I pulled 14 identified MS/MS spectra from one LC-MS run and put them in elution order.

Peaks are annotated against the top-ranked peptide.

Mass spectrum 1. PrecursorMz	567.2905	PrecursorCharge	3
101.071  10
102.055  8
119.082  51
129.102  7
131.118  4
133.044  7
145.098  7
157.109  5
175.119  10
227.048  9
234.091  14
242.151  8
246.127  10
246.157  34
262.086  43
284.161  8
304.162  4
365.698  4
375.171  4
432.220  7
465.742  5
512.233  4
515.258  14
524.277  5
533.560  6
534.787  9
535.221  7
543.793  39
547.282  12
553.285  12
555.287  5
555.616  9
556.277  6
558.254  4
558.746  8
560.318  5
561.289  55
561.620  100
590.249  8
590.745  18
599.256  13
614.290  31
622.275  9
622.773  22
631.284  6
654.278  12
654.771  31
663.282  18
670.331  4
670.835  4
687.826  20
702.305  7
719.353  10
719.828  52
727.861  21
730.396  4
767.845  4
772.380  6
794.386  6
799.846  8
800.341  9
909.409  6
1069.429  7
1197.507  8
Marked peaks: y1 +R (175.119); y2 +A (246.157); y7 (730.396); y7 2+ (365.698); y10 2+ +ARE (543.793); y15 3+ (524.277); b6 (614.290); b14 2+ (727.861); y1-H2O (157.109); y10-H2O 2+ (534.787); b14-NH3 2+ (719.353); a1 (102.055); prec-H2O 3+ (561.289); prec-NH3 3+ (561.620)
Best match: EAAARDAREAAARDAR 90%
Theoretical neutral mass: 1698.8510 Da
Error: -0.8 ppm
Cleavages seen: 5 of 15
Apparently also in the isolation window: TC[+57.0215]LQQC[+57.0215]DSM[+15.9949]KQER (3+, m/z 567.24): b2 (262.086); y2 (304.162); b3 (375.171); y3 (432.220); y4 (560.318); b5 (631.284); y6 (794.386); y7 (909.409); y9 (1197.507)

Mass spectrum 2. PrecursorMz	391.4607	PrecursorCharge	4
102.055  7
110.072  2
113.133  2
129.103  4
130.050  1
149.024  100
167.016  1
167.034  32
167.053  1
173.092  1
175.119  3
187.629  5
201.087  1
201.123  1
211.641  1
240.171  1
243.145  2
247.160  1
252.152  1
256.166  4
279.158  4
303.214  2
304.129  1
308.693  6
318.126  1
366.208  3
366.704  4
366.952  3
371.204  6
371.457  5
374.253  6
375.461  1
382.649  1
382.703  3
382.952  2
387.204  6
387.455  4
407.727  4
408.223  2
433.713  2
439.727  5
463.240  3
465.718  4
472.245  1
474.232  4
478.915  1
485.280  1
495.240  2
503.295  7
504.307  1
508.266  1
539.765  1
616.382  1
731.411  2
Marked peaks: y1 +R (175.119); y2 +K (303.214); y3 +A (374.253); y3 2+ (187.629); y4 +E (503.295); y4 2+ (252.152); y5 +L (616.382); y5 2+ (308.693); y6 +D (731.411); y6 2+ (366.208); y7 2+ +M[+15.9949] (439.727); y9 2+ +AE (539.765); y12 3+ +KVE (478.915); b2 2+ +KK (129.103); b8 2+ (474.232); y4-H2O (485.280); y4-H2O 2+ (243.145); y7-CH4SO 2+ (407.727); y8-H2O 2+ (495.240); b2-NH3 (240.171); b8-NH3 2+ (465.718); prec-CH4SO 4+ (375.461); prec-NH3 4+ (387.204); immonium E (102.055); prec-NH3 4+ 13C (387.455)
Best match: KKVEAEM[+15.9949]DLEAKR 99%
Theoretical neutral mass: 1561.8134 Da
Error: +0.2 ppm
Cleavages seen: 10 of 12

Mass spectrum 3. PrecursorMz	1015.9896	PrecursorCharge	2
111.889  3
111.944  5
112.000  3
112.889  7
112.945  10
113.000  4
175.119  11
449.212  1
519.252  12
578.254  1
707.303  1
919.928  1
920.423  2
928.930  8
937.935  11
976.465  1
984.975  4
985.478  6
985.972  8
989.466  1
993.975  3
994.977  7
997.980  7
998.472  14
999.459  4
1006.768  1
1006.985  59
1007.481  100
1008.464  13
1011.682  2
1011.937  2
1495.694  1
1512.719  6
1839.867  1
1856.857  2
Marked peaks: y1 +R (175.119); y5 (519.252); b3 +YRE (449.212); b4 +E (578.254); b5 +E (707.303); b12 (1512.719); b16 (1856.857); b16 2+ (928.930); b12-NH3 (1495.694); b16-H2O 2+ (919.928); b16-NH3 2+ (920.423); prec-H2O 2+ (1006.985); prec-NH3 2+ (1007.481)
Best match: YREEELHNLRGDGTGER 90%
Theoretical neutral mass: 2029.9566 Da
Error: +4.0 ppm
Cleavages seen: 5 of 16

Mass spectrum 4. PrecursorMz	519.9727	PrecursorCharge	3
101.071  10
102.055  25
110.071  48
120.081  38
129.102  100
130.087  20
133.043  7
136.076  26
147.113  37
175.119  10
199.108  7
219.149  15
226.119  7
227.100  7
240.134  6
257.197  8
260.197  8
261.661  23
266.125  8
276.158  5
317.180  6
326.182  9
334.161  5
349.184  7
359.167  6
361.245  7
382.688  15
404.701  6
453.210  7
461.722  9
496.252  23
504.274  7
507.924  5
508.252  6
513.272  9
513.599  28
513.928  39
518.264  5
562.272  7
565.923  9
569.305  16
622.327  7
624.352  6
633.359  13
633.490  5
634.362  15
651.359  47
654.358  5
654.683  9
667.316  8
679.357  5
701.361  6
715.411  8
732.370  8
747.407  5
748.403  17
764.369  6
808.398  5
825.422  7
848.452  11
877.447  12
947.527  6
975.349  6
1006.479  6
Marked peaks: y1 +K (147.113); y2 +E (276.158); y5 +PLF (633.359); y5 2+ (317.180); y6 +N (747.407); y7 +T (848.452); y8 +V (947.527); y11 2+ +PEK (651.359); y12 2+ +K (715.411); b2 +KK (257.197); b2 2+ (129.102); y1-NH3 (130.087); immonium E (102.055); immonium F (120.081)
Best match: KKPEKVTNPLFEK 99%
Theoretical neutral mass: 1556.8926 Da
Error: +2.3 ppm
Cleavages seen: 8 of 12

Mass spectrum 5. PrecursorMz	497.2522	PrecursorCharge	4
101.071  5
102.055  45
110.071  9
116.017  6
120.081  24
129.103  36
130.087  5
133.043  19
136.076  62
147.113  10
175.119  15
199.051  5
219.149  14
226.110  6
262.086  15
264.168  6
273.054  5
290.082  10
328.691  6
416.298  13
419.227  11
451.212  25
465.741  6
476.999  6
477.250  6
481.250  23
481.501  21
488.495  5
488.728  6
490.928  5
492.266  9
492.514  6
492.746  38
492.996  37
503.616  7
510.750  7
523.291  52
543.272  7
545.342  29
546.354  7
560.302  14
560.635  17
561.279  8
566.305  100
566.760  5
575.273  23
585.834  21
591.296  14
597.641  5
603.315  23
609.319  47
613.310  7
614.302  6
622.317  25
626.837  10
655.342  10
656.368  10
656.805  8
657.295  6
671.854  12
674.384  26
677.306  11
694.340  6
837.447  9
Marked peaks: y1 +K (147.113); y3 +LR (416.298); y4 +E (545.342); y5 +E (674.384); y6 +Y (837.447); y6 2+ (419.227); y10 2+ (591.296); y11 2+ +K (655.342); b3 +RFM[+15.9949] (451.212); b3 2+ (226.110); b5 +PE (677.306); b9 2+ (510.750); b10 2+ +E (575.273); b11 2+ +Y (656.805); y1-H2O (129.103); y1-NH3 (130.087); y4-H2O 2+ (264.168); y5-H2O (656.368); y5-H2O 2+ (328.691); b5-CH4SO (613.310); b10-NH3 2+ (566.760); prec-CH4SO 4+ (481.250); prec-H2O 4+ (492.746); prec-NH3 4+ (492.996); immonium E (102.055); immonium F (120.081); immonium Y (136.076); prec-CH4SO 4+ 13C (481.501)
Best match: RFM[+15.9949]PEKGSAEYEELRK 99%
Theoretical neutral mass: 1984.9677 Da
Error: +6.0 ppm
Cleavages seen: 9 of 15

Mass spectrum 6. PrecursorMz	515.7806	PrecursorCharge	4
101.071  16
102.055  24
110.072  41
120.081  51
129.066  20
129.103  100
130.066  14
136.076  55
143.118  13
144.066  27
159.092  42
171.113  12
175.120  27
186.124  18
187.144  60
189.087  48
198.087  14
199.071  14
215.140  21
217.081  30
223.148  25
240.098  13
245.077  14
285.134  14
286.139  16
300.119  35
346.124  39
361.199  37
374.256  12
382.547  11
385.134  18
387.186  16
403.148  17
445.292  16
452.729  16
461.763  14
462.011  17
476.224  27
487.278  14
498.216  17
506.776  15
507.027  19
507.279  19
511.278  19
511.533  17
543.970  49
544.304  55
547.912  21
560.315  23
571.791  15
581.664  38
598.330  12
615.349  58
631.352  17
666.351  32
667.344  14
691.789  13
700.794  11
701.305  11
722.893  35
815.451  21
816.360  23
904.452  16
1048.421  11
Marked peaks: y1 +R (175.120); y3 +AK (374.256); y4 +A (445.292); y4 2+ (223.148); y5 +D (560.315); y6 +A (631.352); y9 +DSA (904.452); y9 2+ (452.729); y11 3+ +LK (382.547); y13 2+ +GE (666.351); y14 2+ +L (722.893); y16 2+ +GK (815.451); y16 3+ (543.970); y17 3+ +L (581.664); y18 3+ +T (615.349); y18 4+ (461.763); b2 +DT (217.081); b2-H2O (199.071); b3-H2O (300.119); a2 (189.087); prec-H2O 4+ (511.278); immonium E (102.055); y18 4+ 13C (462.011); prec-H2O 4+ 13C (511.533); y16 3+ 13C (544.304)
Best match: DTTLGKLGELKDSAADAAKR 99%
Theoretical neutral mass: 2059.0909 Da
Error: +1.1 ppm
Cleavages seen: 12 of 19

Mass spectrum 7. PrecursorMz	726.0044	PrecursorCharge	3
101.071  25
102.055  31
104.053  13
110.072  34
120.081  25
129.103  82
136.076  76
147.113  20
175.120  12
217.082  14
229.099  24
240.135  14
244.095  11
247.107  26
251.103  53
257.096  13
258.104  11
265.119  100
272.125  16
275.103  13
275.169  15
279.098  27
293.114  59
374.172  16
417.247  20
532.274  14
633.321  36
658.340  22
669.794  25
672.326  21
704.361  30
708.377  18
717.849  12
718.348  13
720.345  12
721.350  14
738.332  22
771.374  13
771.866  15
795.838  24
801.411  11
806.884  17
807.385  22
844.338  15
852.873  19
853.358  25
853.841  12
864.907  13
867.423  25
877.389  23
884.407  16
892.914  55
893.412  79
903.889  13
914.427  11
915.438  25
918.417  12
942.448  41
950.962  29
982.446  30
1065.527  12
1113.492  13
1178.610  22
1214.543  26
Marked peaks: y1 +K (147.113); y2 +Q (275.169); y4 +AA (417.247); y5 +D (532.274); y6 +T (633.321); y7 +A (704.361); y8 +Y (867.423); y9 +D (982.446); y10 +M (1113.492); y11 +T (1214.543); y14 2+ +AQK (771.374); y15 2+ +A (806.884); y17 2+ +GD (892.914); y18 2+ +V (942.448); b2 +EY (293.114); y1-H2O (129.103); y17-NH3 2+ (884.407); b2-H2O (275.103); b3-H2O (374.172); a1 (102.055); a2 (265.119); internal-TD (217.082); internal-GDA (244.095); internal-DY-CO (251.103); internal-VGD (272.125); internal-DY (279.098); immonium Q (101.071); immonium M (104.053); immonium Y (136.076); y15 2+ 13C (807.385); y17 2+ 13C (893.412)
Best match: EYVGDAAQKTMDYATDAAQK 99%
Theoretical neutral mass: 2174.9790 Da
Error: +5.7 ppm
Cleavages seen: 14 of 19

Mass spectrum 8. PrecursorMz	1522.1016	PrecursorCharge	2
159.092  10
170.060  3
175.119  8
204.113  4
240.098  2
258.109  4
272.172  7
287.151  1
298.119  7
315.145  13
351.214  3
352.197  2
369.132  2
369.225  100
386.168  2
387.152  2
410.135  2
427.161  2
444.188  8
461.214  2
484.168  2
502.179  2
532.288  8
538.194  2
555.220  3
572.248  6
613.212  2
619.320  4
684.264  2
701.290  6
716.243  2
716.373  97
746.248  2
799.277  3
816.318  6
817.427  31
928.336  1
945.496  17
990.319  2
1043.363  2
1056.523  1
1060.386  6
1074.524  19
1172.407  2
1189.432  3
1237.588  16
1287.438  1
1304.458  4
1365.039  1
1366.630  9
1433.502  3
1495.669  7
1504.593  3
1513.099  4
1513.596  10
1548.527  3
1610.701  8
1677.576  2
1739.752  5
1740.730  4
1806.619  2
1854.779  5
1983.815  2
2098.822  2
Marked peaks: y1 +R (175.119); y2 +P (272.172); y3 +P (369.225); y4 +Y (532.288); y5 +S (619.320); y6 +P (716.373); y7 +T (817.427); y9 +EQ (1074.524); y10 +Y (1237.588); y11 +E (1366.630); y12 +E (1495.669); y13 +D (1610.701); y14 +E (1739.752); y15 +D (1854.779); y16 +E (1983.815); y22 2+ (1365.039); b2 +WQ (315.145); b3 +E (444.188); b4 +Q (572.248); b5 +E (701.290); b6 +D (816.318); b8 +ED (1060.386); b9 +E (1189.432); b10 +D (1304.458); b11 +E (1433.502); b12 +D (1548.527); b13 +E (1677.576); b14 +E (1806.619); y3-H2O (351.214); y3-NH3 (352.197); y9-H2O (1056.523); b2-NH3 (298.119); b3-NH3 (427.161); b4-NH3 (555.220); b5-NH3 (684.264); b7-NH3 (928.336); b8-NH3 (1043.363); b9-NH3 (1172.407); b10-NH3 (1287.438); a2 (287.151); prec-H2O 2+ (1513.099); prec-NH3 2+ (1513.596); internal-QE-H2O (240.098); internal-QE (258.109); internal-QEQ (386.168); internal-EQE (387.152); internal-EQED (502.179); immonium W (159.092)
Best match: WQEQEDEDEDEDEEYEQTPSYPPR 99%
Theoretical neutral mass: 3042.1799 Da
Error: +2.9 ppm
Cleavages seen: 20 of 23

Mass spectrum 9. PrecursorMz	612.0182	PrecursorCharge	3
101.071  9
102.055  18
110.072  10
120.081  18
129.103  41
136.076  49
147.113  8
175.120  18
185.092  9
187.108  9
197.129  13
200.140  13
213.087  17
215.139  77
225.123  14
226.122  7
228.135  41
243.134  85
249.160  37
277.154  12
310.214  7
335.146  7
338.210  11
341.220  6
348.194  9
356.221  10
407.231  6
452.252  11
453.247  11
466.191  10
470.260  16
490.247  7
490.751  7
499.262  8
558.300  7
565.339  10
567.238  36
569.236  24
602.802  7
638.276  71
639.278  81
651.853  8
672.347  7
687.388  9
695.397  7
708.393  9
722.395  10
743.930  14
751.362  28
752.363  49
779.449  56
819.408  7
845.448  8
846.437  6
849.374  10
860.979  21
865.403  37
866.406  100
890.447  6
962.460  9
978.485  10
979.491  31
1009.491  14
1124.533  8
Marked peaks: y1 +K (147.113); y12 2+ (687.388); y13 2+ +L (743.930); y14 2+ +A (779.449); y15 2+ +Y (860.979); b2 +LY (277.154); b3 +A (348.194); y1-H2O (129.103); b5-H2O (558.300); a2 (249.160); immonium E (102.055); immonium Y (136.076)
Best match: LYALDDELKLGNKLTK 90%
Theoretical neutral mass: 1833.0248 Da
Error: +4.4 ppm
Cleavages seen: 5 of 15
Apparently also in the isolation window: ELINLATMC[+57.0215]R (2+, m/z 610.81): y1 (175.120); b2 (243.134); b3 (356.221); y3 (466.191); b4 (470.260); y4 (567.238); y5 (638.276); y6 (751.362); y7 (865.403); y8 (978.485)

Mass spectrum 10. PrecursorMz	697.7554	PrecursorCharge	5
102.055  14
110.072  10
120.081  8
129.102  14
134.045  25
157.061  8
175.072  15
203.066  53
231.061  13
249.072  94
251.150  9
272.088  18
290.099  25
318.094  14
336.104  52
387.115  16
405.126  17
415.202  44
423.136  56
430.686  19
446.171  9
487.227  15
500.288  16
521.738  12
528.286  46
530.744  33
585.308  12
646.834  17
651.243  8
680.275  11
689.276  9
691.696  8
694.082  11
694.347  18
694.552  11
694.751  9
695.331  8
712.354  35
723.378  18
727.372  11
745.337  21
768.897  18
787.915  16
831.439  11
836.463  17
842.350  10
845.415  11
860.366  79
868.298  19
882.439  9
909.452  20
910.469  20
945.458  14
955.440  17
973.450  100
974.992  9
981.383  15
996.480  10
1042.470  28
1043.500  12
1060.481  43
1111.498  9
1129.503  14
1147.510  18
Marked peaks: y1 +D (134.045); y6 (727.372); y14 2+ (787.915); y15 2+ +S (831.439); y17 2+ +GT (910.469); y18 2+ +E (974.992); b2 +HI (251.150); b12 2+ (646.834); b13 2+ +M (712.354); b14 2+ +L (768.897); b25 3+ (882.439); prec-NH3 5+ (694.347); immonium E (102.055); immonium H (110.072); prec-NH3 5+ 13C (694.552); prec-NH3 5+ 13C2 (694.751)
Best match: HIEAVGMVRPMAMLEGTSPTHTGQLISQHKLD 90%
Theoretical neutral mass: 3483.7425 Da
Error: -0.5 ppm
Cleavages seen: 10 of 31
Apparently also in the isolation window: LGPM[+15.9949]IGC[+57.0215]DLSSDD (2+, m/z 698.29): y2 (249.072); y3 (336.104); b4 (415.202); y4 (423.136); b5 (528.286); b6 (585.308); y6 (651.243); b7 (745.337); b8 (860.366); y8 (868.298); b9 (973.450); y9 (981.383); b10 (1060.481); b11 (1147.510)

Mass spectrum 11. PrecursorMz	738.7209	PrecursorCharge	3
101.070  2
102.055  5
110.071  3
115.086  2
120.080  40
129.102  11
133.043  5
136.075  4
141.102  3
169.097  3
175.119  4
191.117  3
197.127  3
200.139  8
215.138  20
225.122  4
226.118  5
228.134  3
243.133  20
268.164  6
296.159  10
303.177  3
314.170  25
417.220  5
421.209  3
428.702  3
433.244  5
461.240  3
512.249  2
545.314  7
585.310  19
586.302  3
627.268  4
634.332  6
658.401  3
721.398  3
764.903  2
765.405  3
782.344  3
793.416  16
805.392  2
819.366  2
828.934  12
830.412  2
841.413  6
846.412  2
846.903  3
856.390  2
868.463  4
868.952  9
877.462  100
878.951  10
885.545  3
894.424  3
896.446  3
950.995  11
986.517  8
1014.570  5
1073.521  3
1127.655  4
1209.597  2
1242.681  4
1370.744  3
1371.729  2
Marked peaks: y1 +R (175.119); y2 +Q (303.177); y3 +N (417.220); y4 +K (545.314); y5 +I (658.401); y8 +ENL (1014.570); y9 +I (1127.655); y10 +D (1242.681); y11 +Q (1370.744); y12 2+ +A (721.398); y13 2+ +S (764.903); y14 2+ +G (793.416); y15 2+ +A (828.934); y16 2+ +P (877.462); y17 2+ +F (950.995); y17 3+ (634.332); y18 2+ +A (986.517); b2 +EL (243.133); b3 +A (314.170); b4 +F (461.240); y16-H2O 2+ (868.463); y16-NH3 2+ (868.952); b2-H2O (225.122); b3-H2O (296.159); a1 (102.055); a2 (215.138); a4 (433.244); internal-PA-CO (141.102); internal-PA (169.097); internal-NL-CO (200.139); internal-PAG (226.118); internal-NL (228.134); internal-PAGSAQ (512.249); immonium Q (101.070); immonium F (120.080); y13 2+ 13C (765.405)
Best match: ELAFPAGSAQDIENLIKNQR 99%
Theoretical neutral mass: 2213.1440 Da
Error: -1.4 ppm
Cleavages seen: 16 of 19

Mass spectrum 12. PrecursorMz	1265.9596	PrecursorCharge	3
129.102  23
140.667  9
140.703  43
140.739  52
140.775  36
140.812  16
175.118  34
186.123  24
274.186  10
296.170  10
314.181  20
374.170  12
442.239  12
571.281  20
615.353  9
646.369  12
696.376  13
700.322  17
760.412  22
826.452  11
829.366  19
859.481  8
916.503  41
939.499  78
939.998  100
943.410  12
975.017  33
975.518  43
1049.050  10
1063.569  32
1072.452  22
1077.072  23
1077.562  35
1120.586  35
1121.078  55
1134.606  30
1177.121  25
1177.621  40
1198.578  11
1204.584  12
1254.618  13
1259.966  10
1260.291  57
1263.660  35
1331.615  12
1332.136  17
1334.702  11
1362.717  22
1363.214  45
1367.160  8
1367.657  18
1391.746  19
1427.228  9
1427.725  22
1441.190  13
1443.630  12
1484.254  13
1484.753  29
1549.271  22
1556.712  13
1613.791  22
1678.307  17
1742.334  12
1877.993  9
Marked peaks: y1 +R (175.118); y2 +V (274.186); y5 +MQI (646.369); y6 +N (760.412); y7 +V (859.481); y8 +G (916.503); y9 +F (1063.569); y10 +A (1134.606); y11 +E (1263.660); y12 +K (1391.746); y12 2+ (696.376); y14 2+ +FL (826.452); y16 +PE (1877.993); y16 2+ (939.499); y17 2+ +A (975.017); y19 2+ +GF (1077.072); y20 2+ +S (1120.586); y21 2+ +L (1177.121); y25 2+ (1362.717); y26 2+ +E (1427.228); y27 2+ +N (1484.254); b2 +GK (186.123); b3 +Q (314.181); b4 +Q (442.239); b5 +E (571.281); b6 +E (700.322); b7 +E (829.366); b8 +N (943.410); b9 +E (1072.452); b13 (1443.630); b14 +L (1556.712); b25 2+ (1367.160); b3-H2O (296.170); prec-H2O 3+ (1259.966); prec-NH3 3+ (1260.291); internal-PEF (374.170); internal-PEFLK (615.353); y16 2+ 13C (939.998); y17 2+ 13C (975.518); y20 2+ 13C (1121.078); y21 2+ 13C (1177.621); y25 2+ 13C (1363.214); b25 2+ 13C (1367.657); y26 2+ 13C (1427.725); y27 2+ 13C (1484.753)
Best match: GKQQEEENEGSNILSGFAPEFLKEAFGVNMQIVR 99%
Theoretical neutral mass: 3794.8574 Da
Error: -0.1 ppm
Cleavages seen: 24 of 33

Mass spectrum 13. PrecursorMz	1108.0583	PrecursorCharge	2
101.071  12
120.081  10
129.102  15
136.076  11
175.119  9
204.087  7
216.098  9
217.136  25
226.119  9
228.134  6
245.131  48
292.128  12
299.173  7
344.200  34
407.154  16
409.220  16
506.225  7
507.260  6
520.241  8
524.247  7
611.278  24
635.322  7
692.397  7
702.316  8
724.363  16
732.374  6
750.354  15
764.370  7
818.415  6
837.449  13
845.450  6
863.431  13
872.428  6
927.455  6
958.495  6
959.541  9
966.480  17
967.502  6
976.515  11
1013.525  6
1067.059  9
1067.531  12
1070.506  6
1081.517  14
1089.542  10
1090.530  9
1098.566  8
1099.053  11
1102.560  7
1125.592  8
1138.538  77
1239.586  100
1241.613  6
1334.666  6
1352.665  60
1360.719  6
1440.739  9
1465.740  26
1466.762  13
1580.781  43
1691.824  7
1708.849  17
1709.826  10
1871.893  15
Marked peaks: y1 +R (175.119); y3 +SF (409.220); y4 +D (524.247); y5 +S (611.278); y6 +L (724.363); y7 +L (837.449); y8 +E (966.480); y9 +D (1081.517); y10 +G (1138.538); y11 +T (1239.586); y12 +L (1352.665); y13 +L (1465.740); y14 +D (1580.781); y15 +Q (1708.849); y16 +Y (1871.893); b2 +ML (245.131); b3 +V (344.200); b4 +Y (507.260); b5 +Q (635.322); b6 +D (750.354); b7 +L (863.431); b8 +L (976.515); y12-H2O (1334.666); y16-H2O 2+ (927.455); b8-H2O (958.495); a2 (217.136); prec-H2O 2+ (1099.053); internal-YQ (292.128); internal-YQD (407.154); internal-VYQD (506.225); internal-YQDL (520.241); immonium Q (101.071); immonium F (120.081); immonium Y (136.076)
Best match: MLVYQDLLTGDELLSDSFR 99%
Theoretical neutral mass: 2214.0878 Da
Error: +6.4 ppm
Cleavages seen: 16 of 18

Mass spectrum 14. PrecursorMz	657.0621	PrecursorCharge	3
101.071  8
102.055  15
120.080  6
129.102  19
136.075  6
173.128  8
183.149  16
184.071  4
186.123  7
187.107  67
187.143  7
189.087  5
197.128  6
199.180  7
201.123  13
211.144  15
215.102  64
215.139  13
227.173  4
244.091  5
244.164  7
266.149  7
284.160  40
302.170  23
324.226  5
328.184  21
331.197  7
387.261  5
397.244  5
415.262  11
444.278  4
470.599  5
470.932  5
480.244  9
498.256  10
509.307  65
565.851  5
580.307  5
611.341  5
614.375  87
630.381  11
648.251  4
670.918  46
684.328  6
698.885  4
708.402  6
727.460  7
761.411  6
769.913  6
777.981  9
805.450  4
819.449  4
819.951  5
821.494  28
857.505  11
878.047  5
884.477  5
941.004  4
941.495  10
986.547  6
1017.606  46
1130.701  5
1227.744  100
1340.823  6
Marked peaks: y4 (580.307); y5 +K (708.402); y6 +I (821.494); y8 +PV (1017.606); y8 2+ (509.307); y9 +L (1130.701); y9 2+ (565.851); y10 +P (1227.744); y10 2+ (614.375); y11 +I (1340.823); y11 2+ (670.918); y12 2+ +I (727.460); y13 2+ +T (777.981); y15 2+ +IS (878.047); b2 +DV (215.102); b3 +I (328.184); b5-H2O (498.256); b6-H2O (611.341); a2 (187.107); internal-IS-CO (173.128); internal-IP-CO (183.149); internal-TI-CO (187.143); internal-ST (189.087); internal-PV (197.128); internal-II-CO (199.180); internal-IS (201.123); internal-IP (211.144); internal-TI (215.139); internal-II (227.173); internal-IST-H2O (284.160); internal-IST (302.170); internal-IIP (324.226); immonium E (102.055); immonium Y (136.075)
Best match: DVISTIIPLPVIKELYR 99%
Theoretical neutral mass: 1968.1659 Da
Error: -0.8 ppm
Cleavages seen: 11 of 16
Apparently also in the isolation window: LRSPDDERKQIVTVEGGLSVISPK (4+, m/z 656.61): y2 (244.164); y3 (331.197); y4 (444.278); y6 (630.381); b6 (684.328); y9 (857.505); y10 (986.547)

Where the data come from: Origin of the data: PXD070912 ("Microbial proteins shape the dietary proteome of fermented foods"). The sample: material: tempeh; extract: SDS lysate, S-Trap tryptic peptides. Peptides were generated by digestion with trypsin. Instrument and fragmentation method: Orbitrap Exploris 480, HCD.